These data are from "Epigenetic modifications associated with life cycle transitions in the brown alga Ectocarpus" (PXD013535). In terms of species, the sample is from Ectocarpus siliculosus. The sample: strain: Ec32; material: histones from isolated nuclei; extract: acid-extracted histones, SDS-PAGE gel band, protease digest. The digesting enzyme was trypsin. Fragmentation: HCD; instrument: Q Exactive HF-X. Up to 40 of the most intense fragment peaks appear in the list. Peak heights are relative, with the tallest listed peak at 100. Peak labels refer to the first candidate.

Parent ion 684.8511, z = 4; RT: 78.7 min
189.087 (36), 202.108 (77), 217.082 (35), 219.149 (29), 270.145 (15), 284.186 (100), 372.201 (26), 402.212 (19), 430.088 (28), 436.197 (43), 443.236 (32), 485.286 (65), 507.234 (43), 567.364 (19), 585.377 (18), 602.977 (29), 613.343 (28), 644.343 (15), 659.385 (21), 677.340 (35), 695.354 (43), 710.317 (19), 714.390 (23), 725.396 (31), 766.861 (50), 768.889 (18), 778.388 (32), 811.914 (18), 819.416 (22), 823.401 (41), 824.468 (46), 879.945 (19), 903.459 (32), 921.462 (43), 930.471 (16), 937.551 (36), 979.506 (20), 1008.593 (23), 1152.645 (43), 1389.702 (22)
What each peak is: y4-CH4SO = 372.201, y4 = 436.197, y5-CH4SO = 443.236, y5 = 507.234, y7-CH4SO = 613.343, y13^2+ = 659.385, y7 = 677.340, b13^2+ = 710.317, y8-CH4SO = 714.390, b14^2+ = 766.861, y8 = 778.388, b15^2+ = 823.401, b16^2+ = 879.945, b17-H2O^2+ = 921.462, b17^2+ = 930.471
Best candidate: FGSPAEEQHLHDALILTVTGIAGGM(+15.99)R
Reliability: 0.90
Modified residues: oxidation on M25 | Formula: C119H190N34O38S | Precursor mass error: +1.9 ppm | Cleavages seen: 9 of 25 | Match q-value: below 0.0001 | Neutral mass: 2735.375 Da | Residues the ladder does not order: F1-A13, G20-I21, G23-R26